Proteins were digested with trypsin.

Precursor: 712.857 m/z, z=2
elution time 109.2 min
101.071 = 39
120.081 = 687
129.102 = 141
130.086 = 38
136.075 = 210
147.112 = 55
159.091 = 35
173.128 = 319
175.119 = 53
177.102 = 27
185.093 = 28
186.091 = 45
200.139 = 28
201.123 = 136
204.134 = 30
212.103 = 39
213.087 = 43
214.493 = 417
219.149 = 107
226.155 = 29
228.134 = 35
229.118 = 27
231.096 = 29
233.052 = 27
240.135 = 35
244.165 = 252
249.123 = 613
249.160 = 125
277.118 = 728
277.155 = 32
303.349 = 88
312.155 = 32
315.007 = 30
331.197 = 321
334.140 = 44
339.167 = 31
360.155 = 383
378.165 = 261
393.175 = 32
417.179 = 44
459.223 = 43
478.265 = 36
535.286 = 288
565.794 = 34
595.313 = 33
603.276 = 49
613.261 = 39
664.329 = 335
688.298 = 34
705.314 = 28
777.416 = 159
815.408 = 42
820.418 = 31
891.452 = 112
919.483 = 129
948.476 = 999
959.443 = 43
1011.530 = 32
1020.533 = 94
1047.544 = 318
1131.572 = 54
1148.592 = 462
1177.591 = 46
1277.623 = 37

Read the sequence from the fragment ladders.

The precursor has m/z 712.857 and charge 2+, which gives a neutral mass of 1423.699 Da.

y series (read from the C-terminus; start 19.018, water plus a proton):
y1 147.112: +128.094 = K
y2 244.165: +97.053 = P
y3 331.197: +87.032 = S
y4 478.265: +147.068 = F
y5 535.286: +57.021 = G
y6 664.329: +129.043 = E
y7 777.416: +113.087 = L/I
y8 891.452: +114.036 = N
y9 948.476: +57.024 = G
y10 1047.544: +99.068 = V
y11 1148.592: +101.048 = T
Subtract the last y ion from the whole peptide (MH+): 276.11 = possibly E + F

From the N-terminus, the b series, with one proton (1.007) as its origin:
b2 277.118: +276.111 = possibly E + F
b3 378.165: +101.047 = T

Combined: {276.111}TVGNLEGFSPK. These steps give only the mass of each gap. I and L are not distinguished.

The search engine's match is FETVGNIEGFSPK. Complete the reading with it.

The gap of 276.111 is FE, calculated 276.111.
Whole peptide: calculated 1423.698 Da, measured 1423.699.

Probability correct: 0.99
Ion assignments: 120.081: imm(F) | 129.102: y1-H2O+ | 130.086: y1-NH3+ | 147.112: y1+ | 173.128: internal TV-CO | 185.093: internal SP | 200.139: internal NI-CO | 201.123: internal TV | 213.087: internal ET-H2O | 226.155: y2-H2O+ | 228.134: internal NI | 231.096: internal ET | 244.165: y2+ | 249.123: a2+ | 277.118: b2+ | 331.197: y3+ | 334.140: internal EGF | 360.155: b3-H2O+ | 378.165: b3+ | 459.223: b4-H2O+ | 478.265: y4+ | 535.286: y5+ | 565.794: y11-H2O++ | 664.329: y6+ | 777.416: y7+ | 891.452: y8+ | 948.476: y9+ | 1047.544: y10+ | 1131.572: y11-NH3+ | 1148.592: y11+